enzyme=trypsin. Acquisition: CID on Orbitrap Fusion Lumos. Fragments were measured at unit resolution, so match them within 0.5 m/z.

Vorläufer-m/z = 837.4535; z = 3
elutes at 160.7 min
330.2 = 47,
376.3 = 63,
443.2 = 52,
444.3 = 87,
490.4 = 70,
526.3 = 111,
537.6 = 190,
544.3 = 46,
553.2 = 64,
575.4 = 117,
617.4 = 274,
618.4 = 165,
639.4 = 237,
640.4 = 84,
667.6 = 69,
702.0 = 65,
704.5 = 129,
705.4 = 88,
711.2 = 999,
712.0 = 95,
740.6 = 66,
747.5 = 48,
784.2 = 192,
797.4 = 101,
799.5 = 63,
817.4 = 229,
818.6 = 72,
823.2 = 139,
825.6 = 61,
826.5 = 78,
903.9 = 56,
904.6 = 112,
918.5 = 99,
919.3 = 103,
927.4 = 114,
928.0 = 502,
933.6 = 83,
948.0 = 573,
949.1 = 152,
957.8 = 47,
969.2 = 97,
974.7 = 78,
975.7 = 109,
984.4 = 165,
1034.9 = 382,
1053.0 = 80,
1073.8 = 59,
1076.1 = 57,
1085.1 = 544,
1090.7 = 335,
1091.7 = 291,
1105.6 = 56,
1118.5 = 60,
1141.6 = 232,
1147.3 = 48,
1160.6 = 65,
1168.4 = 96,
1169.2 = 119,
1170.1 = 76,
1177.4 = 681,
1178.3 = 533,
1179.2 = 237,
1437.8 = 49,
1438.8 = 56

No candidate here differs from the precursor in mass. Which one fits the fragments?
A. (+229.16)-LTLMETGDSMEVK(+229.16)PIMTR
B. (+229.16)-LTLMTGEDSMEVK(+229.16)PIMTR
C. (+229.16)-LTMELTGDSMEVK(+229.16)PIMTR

C.

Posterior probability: 99%
Peaks accounted for: b2+ = 444.3 | y7++ = 537.6 | b3+ = 575.4 | y5+ = 617.4 | y9++ = 667.6 | y10-H2O++ = 702.0 | b4+ = 704.5 | y10++ = 711.2 | b5-H2O+ = 799.5 | b6+ = 918.5 | b13++ = 948.0 | y6+ = 974.7 | b7+ = 975.7 | y7+ = 1073.8 | b8+ = 1090.7 | b8+ M+1 = 1091.7 | b11+ = 1437.8